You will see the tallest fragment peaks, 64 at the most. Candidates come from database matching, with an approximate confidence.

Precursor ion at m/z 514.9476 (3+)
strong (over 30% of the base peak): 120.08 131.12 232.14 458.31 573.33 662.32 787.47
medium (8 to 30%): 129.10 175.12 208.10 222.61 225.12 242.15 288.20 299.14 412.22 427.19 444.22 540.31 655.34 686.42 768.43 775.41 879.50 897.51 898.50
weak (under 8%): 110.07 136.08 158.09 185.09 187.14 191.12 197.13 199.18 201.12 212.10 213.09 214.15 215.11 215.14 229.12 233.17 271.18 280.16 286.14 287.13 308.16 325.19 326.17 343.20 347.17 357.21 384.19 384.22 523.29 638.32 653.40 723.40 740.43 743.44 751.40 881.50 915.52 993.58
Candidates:
- DLKPSNILFAPDGR (confidence 99%)
Chemical formula: C69H111N19O21; Calculated mass: 1541.8202 Da; Precursor mass error: +0.5 ppm; Intensity explained: 42%; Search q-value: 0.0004; Precursor neutral mass: 1541.821 Da; Residues the ladder does not order: D1-L2, P4-N6, F9-A10
Marked peaks: 120.08 = F immonium, 158.09 = y1-NH3, 175.12 = y1, 201.12 = a2, 215.11 = y2-NH3, 222.61 = y4 2+, 229.12 = b2, 232.14 = y2, 299.14 = int. PSN, 347.17 = y3, 357.21 = b3, 412.22 = int. PSNI, 427.19 = y4-NH3, 444.22 = y4, 523.29 = b5-H2O, 638.32 = b6-NH3, 655.34 = b6, 662.32 = y6, 740.43 = a7, 768.43 = b7, 775.41 = y7, 881.50 = b8

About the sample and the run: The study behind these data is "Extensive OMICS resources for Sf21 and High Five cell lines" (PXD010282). Species in the dataset: Spodoptera frugiperda and Trichoplusia ni. Sample details: strain: Sf21; material: cells; extract: tryptic peptides, high pH reversed-phase prefractionated; method: MaxQuant Andromeda peak list, HCD FTMS. Proteins were cut into peptides with trypsin. Fragment m/z values are singly charged equivalents where a charge could be assigned, and as recorded otherwise.